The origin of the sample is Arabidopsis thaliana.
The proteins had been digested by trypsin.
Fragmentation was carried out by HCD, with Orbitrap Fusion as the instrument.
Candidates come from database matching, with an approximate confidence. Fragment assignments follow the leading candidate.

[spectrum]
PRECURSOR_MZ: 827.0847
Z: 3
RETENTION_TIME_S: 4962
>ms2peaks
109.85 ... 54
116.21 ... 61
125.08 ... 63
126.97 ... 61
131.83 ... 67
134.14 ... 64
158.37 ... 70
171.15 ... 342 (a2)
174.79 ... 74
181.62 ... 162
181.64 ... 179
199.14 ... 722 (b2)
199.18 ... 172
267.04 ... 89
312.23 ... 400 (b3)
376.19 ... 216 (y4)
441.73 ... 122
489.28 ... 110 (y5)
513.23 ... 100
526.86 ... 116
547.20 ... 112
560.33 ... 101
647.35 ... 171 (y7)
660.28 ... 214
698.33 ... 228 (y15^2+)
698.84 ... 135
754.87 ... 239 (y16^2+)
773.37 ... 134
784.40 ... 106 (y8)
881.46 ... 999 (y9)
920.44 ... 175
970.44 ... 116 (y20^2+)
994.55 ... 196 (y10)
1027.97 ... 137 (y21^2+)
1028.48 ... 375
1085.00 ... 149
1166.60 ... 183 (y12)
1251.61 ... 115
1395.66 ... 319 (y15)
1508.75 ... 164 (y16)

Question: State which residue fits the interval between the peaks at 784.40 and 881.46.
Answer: The gap equals 97.06 and corresponds to proline (P), which has a residue mass of 97.05.

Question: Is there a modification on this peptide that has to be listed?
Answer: None.

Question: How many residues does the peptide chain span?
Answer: The peptide is 25 residues long.

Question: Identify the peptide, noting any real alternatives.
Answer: VVIIDTSNEIGGDGDIPHSAIGGSR
P(correct): 99%

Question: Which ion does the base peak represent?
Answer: The ion y9 gives the peak at m/z 881.46; it corresponds to the last 9 residues (PHSAIGGSR), charge 1+.